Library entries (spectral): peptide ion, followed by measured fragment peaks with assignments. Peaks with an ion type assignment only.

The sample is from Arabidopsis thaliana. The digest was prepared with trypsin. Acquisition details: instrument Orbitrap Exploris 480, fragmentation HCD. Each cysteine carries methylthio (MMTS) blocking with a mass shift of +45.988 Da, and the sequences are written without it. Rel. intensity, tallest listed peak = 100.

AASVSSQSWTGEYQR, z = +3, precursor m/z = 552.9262
```text
1328.596 : 11% y11+
1026.465 : 25% y8+
939.438 : 19% y7+
753.353 : 68% y6+
652.307 : 100% y5+
595.283 : 10% y4+
466.243 : 39% y3+
390.164 : 9% internal SSQS
230.115 : 15% b3+
212.104 : 17% b3-H2O+
175.120 : 23% y1+
159.092 : 70% imm(W)
143.082 : 28% b2+
136.076 : 21% imm(Y)
```
Estimated probability: 99%

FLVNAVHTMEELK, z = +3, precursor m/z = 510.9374
```text
1171.577 : 3% y10+
1057.541 : 5% y9+
986.501 : 5% y8+
887.431 : 22% y7+
869.421 : 3% y7-H2O+
750.372 : 12% y6+
692.370 : 3% y12++
649.325 : 4% y5+
635.828 : 10% y11++
626.824 : 2% y11-H2O++
586.291 : 8% y10++
577.782 : 2% y10-NH3++
529.270 : 3% y9++
518.284 : 2% y4+
499.198 : 2% internal HTME
493.753 : 2% y8++
444.219 : 7% y7++
398.241 : 3% internal LVNA
389.240 : 2% y3+
327.203 : 3% internal LVN
308.173 : 1% internal AVH
285.156 : 16% internal VNA
261.160 : 12% b2+
260.198 : 10% y2+
242.187 : 2% y2-H2O+
239.114 : 2% internal HT
237.136 : 2% internal VH
233.165 : 40% a2+
214.119 : 11% internal VN
213.161 : 2% internal LV
186.124 : 2% internal VN-CO
186.087 : 5% internal NA
185.165 : 6% internal LV-CO
158.093 : 3% internal NA-CO
147.113 : 14% y1+
130.087 : 9% y1-NH3+
129.103 : 12% y1-H2O+
120.081 : 100% imm(F)
```
Estimated probability: 99%

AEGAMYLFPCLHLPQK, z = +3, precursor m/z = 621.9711
```text
1241.647 : 14% y10+
1128.574 : 24% y9+
981.503 : 66% y8+
884.455 : 15% y7+
610.286 : 44% internal PCLHL
564.791 : 16% y9++
497.202 : 22% internal PCLH
491.257 : 36% y8++
485.311 : 10% y4+
424.225 : 7% internal YLF
423.171 : 13% internal GAMY
408.196 : 11% internal MYL
372.225 : 33% y3+
366.148 : 6% internal AMY
329.147 : 9% b4+
301.152 : 9% a4+
295.112 : 19% internal MY
277.156 : 26% internal YL
267.117 : 19% internal MY-CO
260.107 : 17% internal GAM
258.110 : 51% b3+
251.152 : 9% internal LH
249.161 : 16% internal YL-CO
240.099 : 7% b3-H2O+
226.119 : 9% internal PQ
203.086 : 8% internal AM
201.088 : 66% b2+
173.093 : 100% a2+
147.113 : 13% y1+
136.076 : 33% imm(Y)
130.087 : 7% y1-NH3+
129.103 : 34% y1-H2O+
120.081 : 61% imm(F)
```
Estimated probability: 99%

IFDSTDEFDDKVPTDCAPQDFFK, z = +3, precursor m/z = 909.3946
```text
1656.758 : 5% y14+
1413.625 : 21% y12+
1412.631 : 8% b12+
1396.606 : 5% y12-NH3+
1314.555 : 100% y11+
1313.552 : 4% b11+
1281.524 : 4% b22-H2O++
1233.513 : 11% y21++
1217.492 : 16% y10+
1134.459 : 6% b20-H2O++
1116.452 : 18% y9+
1001.426 : 14% y8+
852.430 : 15% y7+
781.389 : 51% y6+
657.782 : 10% y11++
556.279 : 7% y4+
534.167 : 7% internal PTDCA
507.176 : 5% internal DEFD
506.226 : 9% internal FDDK
488.215 : 7% internal PQDF
441.251 : 12% y3+
392.145 : 4% internal DEF
378.133 : 5% internal FDD
376.188 : 14% b3+
341.146 : 19% internal PQD
314.136 : 12% internal PTD
294.182 : 9% y2+
263.104 : 10% internal FD
261.160 : 28% b2+
244.130 : 5% internal DK
233.165 : 70% a2+
226.119 : 11% internal PQ
199.109 : 8% internal PT
171.114 : 6% internal PT-CO
147.114 : 8% y1+
129.103 : 34% y1-H2O+
120.081 : 69% imm(F)
```
Estimated probability: 99%